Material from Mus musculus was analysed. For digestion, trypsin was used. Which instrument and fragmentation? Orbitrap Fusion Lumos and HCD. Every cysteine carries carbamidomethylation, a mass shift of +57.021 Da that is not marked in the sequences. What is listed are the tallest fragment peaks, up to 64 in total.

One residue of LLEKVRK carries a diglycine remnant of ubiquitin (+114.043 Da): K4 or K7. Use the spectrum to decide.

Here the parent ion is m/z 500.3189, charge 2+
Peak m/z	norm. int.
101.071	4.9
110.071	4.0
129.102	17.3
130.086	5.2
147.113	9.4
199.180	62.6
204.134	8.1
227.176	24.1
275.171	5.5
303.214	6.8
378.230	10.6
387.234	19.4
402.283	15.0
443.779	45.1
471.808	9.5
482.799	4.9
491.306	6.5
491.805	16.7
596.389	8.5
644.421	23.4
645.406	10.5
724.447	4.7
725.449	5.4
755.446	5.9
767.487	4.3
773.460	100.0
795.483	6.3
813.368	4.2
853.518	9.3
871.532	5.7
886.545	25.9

The site that agrees with y1 at 147.113, y3 at 402.283 and b6 at 853.518 is K4 and not K7. Site = K4; peptide = LLEK(+114.04)VRK.

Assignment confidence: 0.99
Matched peaks: y1 +K = 147.113, y2 +R = 303.214, y3 +V = 402.283, y4 +K(+114.04) = 644.421, y5 +E = 773.460, y5^2+ = 387.234, y6 +L = 886.545, y6^2+ = 443.779, b2 +LL = 227.176, b6 = 853.518, y1-18 = 129.102, y1-17 = 130.086, y5-18 = 755.446, y5-18^2+ = 378.230, a2 = 199.180, p-18^2+ = 491.306, p-17^2+ = 491.805
Further peaks fit a co-eluting peptide: RLVVQQAGK/2 at m/z 499.81, with y2 = 204.134, y3 = 275.171, b5 = 596.389, b6 = 724.447, b7 = 795.483